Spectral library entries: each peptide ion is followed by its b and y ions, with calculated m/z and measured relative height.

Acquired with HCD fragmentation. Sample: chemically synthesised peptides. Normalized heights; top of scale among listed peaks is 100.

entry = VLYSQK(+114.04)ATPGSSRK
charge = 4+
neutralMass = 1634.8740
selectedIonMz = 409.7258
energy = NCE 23
     Ion m/z    abundance        label
--------------------------------------
     213.160           22           b2
     316.180           56         y6^2
     349.196            2         y9^3
     366.704           10         y7^2
     376.223            1           b3
     402.222           10         y8^2
     420.893            9        y11^3
     463.255            2           b4
     475.248          100        y12^3
     477.278            4           y4
     512.943           30        y13^3
     523.291           10         y9^2
     534.299           10           y5
     587.320            8        y10^2
     591.314            1           b5
     630.836           35        y11^2
     631.352           70           y6
     712.368            7        y12^2
     732.400            3           y7
     803.437            1           y8
END

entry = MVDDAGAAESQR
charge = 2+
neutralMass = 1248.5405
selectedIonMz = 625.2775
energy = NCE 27
     Ion m/z    abundance        label
--------------------------------------
     175.119            3           y1
     231.116           33           b2
     303.178            2           y2
     346.143           12           b3
     390.210           11           y3
     461.170           11           b4
     519.252           13           y4
     532.207            7           b5
     559.757            3        y11^2
     589.229            2           b6
     590.289           32           y5
     660.266            3           b7
     661.326           16           y6
     718.348           74           y7
     731.303            2           b8
     789.385           27           y8
     904.412           23           y9
    1019.439          100          y10
    1118.507            8          y11
END

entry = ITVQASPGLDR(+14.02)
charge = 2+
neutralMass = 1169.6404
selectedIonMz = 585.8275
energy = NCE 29
     Ion m/z    abundance        label
--------------------------------------
     189.135           13           y1
     215.139           27           b2
     286.164            9         y5^2
     304.162            3           y2
     314.207            1           b3
     329.680            3         y6^2
     429.227           12         y8^2
     442.266            7           b4
     474.267            6           y4
     478.762           10         y9^2
     513.303            6           b5
     529.285            1        y10^2
     571.320           71           y5
     658.352           66           y6
     729.389          100           y7
     857.448           54           y8
     956.516           31           y9
    1057.564            7          y10
END

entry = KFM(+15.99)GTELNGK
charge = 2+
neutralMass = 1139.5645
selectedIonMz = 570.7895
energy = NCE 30
     Ion m/z    abundance        label
--------------------------------------
     147.113           53           y1
     204.134           87           y2
     276.171           30           b2
     318.177           47           y3
     423.206           13           b3
     431.261           28           y4
     433.208            9         y8^2
     497.737           11         b9^2
     506.742           30         y9^2
     560.304           15           y5
     581.275            9           b5
     710.318           36           b6
     718.373           79           y7
     823.402           36           b7
     865.408          100           y8
     937.445           23           b8
     994.466           23           b9
    1012.477           89           y9
END

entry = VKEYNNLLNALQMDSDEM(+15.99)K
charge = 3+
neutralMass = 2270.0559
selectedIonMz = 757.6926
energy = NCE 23
     Ion m/z    abundance        label
--------------------------------------
     147.113            4           y1
     228.171            5           b2
     294.148            5           y2
     423.191            5           y3
     431.227           10         b7^2
     436.162           10         y7^2
     487.769            5         b8^2
     500.192           27         y8^2
     520.277            1           b4
     538.218            8           y4
     544.790           23         b9^2
     556.734           18         y9^2
     580.309           86        b10^2
     592.252            5        y10^2
     625.250           21           y5
     634.320            2           b5
     636.851           35        b11^2
     649.274           11        y11^2
     700.880           42        b12^2
     705.816            8        y12^2
     740.277           60           y6
     748.362            8           b6
     762.358            3        y13^2
     766.401           15        b13^2
     819.379            2        y14^2
     823.914            9        b14^2
     861.446           17           b7
     867.430            3        b15^2
     871.317          100           y7
     876.401            2        y15^2
     924.943            2        b16^2
     974.531           20           b8
     989.465            2        b17^2
     999.376           89           y8
    1062.982            3        b18^2
    1088.573           11           b9
    1112.460           20           y9
    1159.611           35          b10
    1183.497            7          y10
    1272.695           18          b11
    1297.540           11          y11
    1400.753            2          b12
END

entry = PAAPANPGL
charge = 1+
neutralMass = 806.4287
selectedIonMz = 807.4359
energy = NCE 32
     Ion m/z    abundance        label
--------------------------------------
     169.097           41           b2
     240.134           46           b3
     286.176           64           y3
     337.187           19           b4
     400.219           34           y4
     408.224           50           b5
     522.267          100           b6
     568.309           88           y6
     639.346           22           y7
END